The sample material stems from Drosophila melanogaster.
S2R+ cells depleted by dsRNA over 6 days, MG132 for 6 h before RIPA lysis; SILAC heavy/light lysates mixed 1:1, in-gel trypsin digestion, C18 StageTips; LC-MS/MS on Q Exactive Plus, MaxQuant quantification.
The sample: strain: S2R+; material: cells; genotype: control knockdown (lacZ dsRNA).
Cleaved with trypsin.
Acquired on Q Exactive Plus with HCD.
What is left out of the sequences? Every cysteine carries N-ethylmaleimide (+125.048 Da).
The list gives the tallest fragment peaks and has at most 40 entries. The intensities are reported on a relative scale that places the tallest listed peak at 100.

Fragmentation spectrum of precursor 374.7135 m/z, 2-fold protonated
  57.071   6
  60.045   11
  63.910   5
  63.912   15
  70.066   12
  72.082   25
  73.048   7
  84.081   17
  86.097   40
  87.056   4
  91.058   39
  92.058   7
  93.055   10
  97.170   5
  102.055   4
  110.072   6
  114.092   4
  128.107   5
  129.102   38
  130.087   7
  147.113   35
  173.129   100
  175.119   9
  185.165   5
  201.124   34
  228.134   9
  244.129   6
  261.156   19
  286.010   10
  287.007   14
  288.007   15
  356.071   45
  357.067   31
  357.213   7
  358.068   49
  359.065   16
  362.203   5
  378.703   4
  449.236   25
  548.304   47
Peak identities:
60.045 a1
72.082 immonium V
84.081 immonium K-NH3
86.097 immonium L/I
87.056 immonium N
129.102 y1-H2O
130.087 y1-NH3
147.113 y1
173.129 a2
201.124 b2
244.129 y2-NH3
261.156 y2
362.203 y3
449.236 y4
548.304 y5
ID: SLVSTNK
Certainty: 0.95
Not ruled out: nothing close
Mass error: -0.3 ppm; Explained intensity: 55%; Cleavages seen: 5 of 6; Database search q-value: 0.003; Source protein: Membrane-associated protein Hem (Hem, P55162); Organism: Drosophila melanogaster; Neutral mass: 747.412 Da; Stretches of unproven order: S1-L2